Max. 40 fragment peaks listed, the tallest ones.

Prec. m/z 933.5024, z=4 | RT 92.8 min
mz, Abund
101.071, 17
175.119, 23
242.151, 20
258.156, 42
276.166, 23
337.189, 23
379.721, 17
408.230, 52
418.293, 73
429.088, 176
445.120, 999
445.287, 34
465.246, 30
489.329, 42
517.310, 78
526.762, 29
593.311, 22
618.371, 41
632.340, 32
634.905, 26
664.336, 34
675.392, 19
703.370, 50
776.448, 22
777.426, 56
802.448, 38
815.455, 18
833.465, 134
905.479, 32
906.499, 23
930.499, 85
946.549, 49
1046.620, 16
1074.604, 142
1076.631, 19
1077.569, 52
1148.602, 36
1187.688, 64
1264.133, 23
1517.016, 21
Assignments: [(101.07, "Imm-Q"), (175.12, "y1+"), (242.15, "internal-AVA"), (258.16, "y2-H2O+"), (276.17, "y2+"), (337.19, "internal-PPAA"), (418.29, "b1+"), (465.25, "internal-PPAAQ"), (489.33, "b2+"), (517.31, "y4+"), (593.31, "internal-PPAAQQ"), (618.37, "b3+"), (632.34, "y5+"), (675.39, "b4+"), (703.37, "y6+"), (776.45, "b5+"), (802.45, "y7+"), (815.46, "b6-H2O+"), (833.47, "b6+"), (930.50, "y9+"), (946.55, "b7+"), (1046.62, "a8+"), (1074.60, "b8+"), (1077.57, "y10+"), (1148.60, "y11+"), (1187.69, "b9+"), (1264.13, "y25-NH3++")]
Best hit: (+304.21)-LAEGTGLQIPPAAQQALQM(+15.99)SGSLAFGAVADLQTR, 90%
Modifications: an iTRAQ 8-plex tag on the N-terminus and oxidation on M19 | Calculated mass: 3729.9667 Da | Matched intensity: 44% | Measured neutral mass: 3729.980 Da | Stretches of unproven order: P10-L23, G26-A27, L31-Q32

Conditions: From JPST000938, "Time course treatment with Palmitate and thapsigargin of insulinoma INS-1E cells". In terms of species, the sample is from Rattus rattus. The sample: material: INS-1E insulinoma cells; strain: INS-1E. The protease used was trypsin. Measured on LTQ Orbitrap Velos (HCD).